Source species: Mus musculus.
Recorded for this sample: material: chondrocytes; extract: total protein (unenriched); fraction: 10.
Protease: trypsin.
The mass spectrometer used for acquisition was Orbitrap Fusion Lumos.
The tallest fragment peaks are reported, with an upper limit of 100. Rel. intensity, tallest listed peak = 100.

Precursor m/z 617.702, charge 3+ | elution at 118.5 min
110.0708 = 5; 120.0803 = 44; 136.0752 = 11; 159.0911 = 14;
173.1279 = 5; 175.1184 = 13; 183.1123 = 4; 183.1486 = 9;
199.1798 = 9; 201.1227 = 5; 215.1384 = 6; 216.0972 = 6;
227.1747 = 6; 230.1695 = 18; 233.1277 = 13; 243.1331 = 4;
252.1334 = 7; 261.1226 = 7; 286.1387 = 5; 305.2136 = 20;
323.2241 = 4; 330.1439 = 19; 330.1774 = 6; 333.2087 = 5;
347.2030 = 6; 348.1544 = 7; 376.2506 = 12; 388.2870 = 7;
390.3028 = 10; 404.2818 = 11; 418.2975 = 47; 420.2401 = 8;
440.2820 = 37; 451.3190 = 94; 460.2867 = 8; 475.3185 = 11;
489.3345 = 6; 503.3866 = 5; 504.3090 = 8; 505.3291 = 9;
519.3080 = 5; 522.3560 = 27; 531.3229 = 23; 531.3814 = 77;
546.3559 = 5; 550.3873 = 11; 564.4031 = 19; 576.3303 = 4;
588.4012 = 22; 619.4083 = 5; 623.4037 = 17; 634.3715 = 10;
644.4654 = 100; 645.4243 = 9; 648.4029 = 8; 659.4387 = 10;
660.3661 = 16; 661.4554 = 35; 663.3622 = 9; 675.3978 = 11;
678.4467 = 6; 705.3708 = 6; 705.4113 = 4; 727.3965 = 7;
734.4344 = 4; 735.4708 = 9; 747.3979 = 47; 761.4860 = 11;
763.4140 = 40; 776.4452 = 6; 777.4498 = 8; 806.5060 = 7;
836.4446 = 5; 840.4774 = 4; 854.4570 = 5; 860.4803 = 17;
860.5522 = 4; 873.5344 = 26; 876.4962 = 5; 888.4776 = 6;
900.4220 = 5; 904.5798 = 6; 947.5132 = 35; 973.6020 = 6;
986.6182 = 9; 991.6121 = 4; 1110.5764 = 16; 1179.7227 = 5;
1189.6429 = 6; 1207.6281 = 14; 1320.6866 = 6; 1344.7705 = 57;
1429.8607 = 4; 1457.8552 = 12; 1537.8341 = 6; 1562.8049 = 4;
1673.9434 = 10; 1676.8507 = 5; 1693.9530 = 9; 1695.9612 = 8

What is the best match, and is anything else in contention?
[TMTpro]-LILPYSLSEAITAR (prob. 0.99)

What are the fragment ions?
175.1184 (y1); 347.2030 (y3); 460.2867 (y4); 531.3229 (y5); 660.3661 (y6); 747.3979 (y7); 860.4803 (y8); 947.5132 (y9); 1110.5764 (y10); 1207.6281 (y11); 418.2975 (b1); 531.3814 (b2); 644.4654 (b3); 904.5798 (b5); 991.6121 (b6); 330.1774 (y3-NH3); 973.6020 (b6-H2O); 390.3028 (a1); 503.3866 (a2); 330.1439 (internal PYS-H2O); 348.1544 (internal PYS); 136.0752 (imm. Y); 305.2136 (intact tag)
Probable co-eluting peptide: [TMTpro]-GVDEVTIVNILTNR, 3+, precursor 616.36. Ions: 576.3303 (b3); 705.3708 (b4); 1344.7705 (b10); 1457.8552 (b11)